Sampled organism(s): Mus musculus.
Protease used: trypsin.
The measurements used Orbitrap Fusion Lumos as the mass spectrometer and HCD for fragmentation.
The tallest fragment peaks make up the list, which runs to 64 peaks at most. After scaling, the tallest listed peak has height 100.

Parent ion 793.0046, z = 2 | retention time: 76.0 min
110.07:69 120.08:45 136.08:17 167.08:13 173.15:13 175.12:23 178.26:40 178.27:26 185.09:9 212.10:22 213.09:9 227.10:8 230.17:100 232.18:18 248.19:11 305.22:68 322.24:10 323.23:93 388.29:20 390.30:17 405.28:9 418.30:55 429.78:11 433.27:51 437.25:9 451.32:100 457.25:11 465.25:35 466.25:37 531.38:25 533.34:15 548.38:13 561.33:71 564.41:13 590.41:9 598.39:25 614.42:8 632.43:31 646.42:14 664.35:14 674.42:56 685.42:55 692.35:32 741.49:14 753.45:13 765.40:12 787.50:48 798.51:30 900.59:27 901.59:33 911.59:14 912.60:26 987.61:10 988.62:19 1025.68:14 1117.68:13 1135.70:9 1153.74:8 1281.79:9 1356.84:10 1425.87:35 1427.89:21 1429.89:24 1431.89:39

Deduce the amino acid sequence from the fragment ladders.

Precursor (2+) at m/z 793.0046: neutral mass 1583.995 Da.

With water plus a proton (19.018) as the starting point, the y ladder from the C-terminus reads:
y1 451.32: +432.30 = K(+304.21)
y2 598.39: +147.07 = F
y3 685.42: +87.03 = S
y4 798.51: +113.09 = L/I
y5 911.59: +113.08 = L/I
Subtract the last y ion from the whole peptide (MH+): 673.41 = residues not identified by this step

Start at 1.007 (a proton) and follow the b series from the N-terminus:
b1 433.27: +432.26 = Q with the terminal +304.21
b2 561.33: +128.06 = Q
b3 674.42: +113.09 = L/I
b4 787.50: +113.08 = L/I
b5 900.59: +113.09 = L/I
b6 987.61: +87.02 = S
Last b ion to whole peptide (MH+, less water): 579.38 = a gap consistent with F + K(+304.21)

The matching peptide is [+304.2071]-QQILLSFK[+304.2071]; 1583.990 Da is its calculated mass. Telling L from I takes more than these masses.

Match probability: 99%
Interpreted peaks: 120.08 immonium F, 305.22 tag ion, 405.28 a1, 433.27 b1, 451.32 y1, 533.34 a2, 561.33 b2, 598.39 y2, 646.42 a3, 674.42 b3, 685.42 y3, 787.50 b4, 798.51 y4, 900.59 b5, 911.59 y5, 987.61 b6, 1135.70 y7-NH3